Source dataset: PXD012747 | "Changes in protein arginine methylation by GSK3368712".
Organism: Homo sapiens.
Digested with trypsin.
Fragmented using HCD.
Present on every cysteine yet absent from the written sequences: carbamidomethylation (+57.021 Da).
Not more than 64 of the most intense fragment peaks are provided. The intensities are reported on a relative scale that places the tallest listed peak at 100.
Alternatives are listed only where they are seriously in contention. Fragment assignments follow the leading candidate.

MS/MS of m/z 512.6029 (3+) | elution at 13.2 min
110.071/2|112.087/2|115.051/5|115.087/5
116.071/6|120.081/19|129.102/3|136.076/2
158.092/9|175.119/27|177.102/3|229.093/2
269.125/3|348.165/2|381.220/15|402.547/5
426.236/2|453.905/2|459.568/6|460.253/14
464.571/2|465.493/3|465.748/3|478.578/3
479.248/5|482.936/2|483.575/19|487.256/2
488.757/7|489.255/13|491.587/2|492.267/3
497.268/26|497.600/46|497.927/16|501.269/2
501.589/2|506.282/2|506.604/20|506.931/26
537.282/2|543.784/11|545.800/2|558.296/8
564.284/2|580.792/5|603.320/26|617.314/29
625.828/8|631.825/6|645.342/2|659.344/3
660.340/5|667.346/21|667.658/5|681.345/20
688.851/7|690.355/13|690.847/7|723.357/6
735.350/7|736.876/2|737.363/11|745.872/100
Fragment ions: 175.119 [y1 +R]; 564.284 [y5]; 735.350 [y8 +GGG]; 460.253 [y9²⁺ +R[Dimethyl]]; 488.757 [y10²⁺ +G]; 115.051 [b2 +GG]; 229.093 [b4 +GG]; 617.314 [b7 +FR[Dimethyl]G]; 543.784 [b13²⁺]; 681.345 [b15²⁺ +FQ]; 158.092 [y1-NH3]; 489.255 [y4-H2O]; 506.604 [p-H2O³⁺]; 506.931 [p-NH3³⁺]; 112.087 [R-NH3 immonium]; 120.081 [F immonium]
Assignment: GGGGFR[Dimethyl]GR[Dimethyl]GGGGGFQR, 85% / something unlisted, 15%
Chemical formula: C65H102N26O18 | Calculated monoisotopic mass: 1534.7865 Da | Precursor mass error: +0.2 ppm | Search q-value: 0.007 | Protein: Heterogeneous nuclear ribonucleoprotein U-like protein 1 (HNRNPUL1, Q9BUJ2) | Protein positions: 613-628 | Residues the ladder does not order: F5-R6, F14-Q15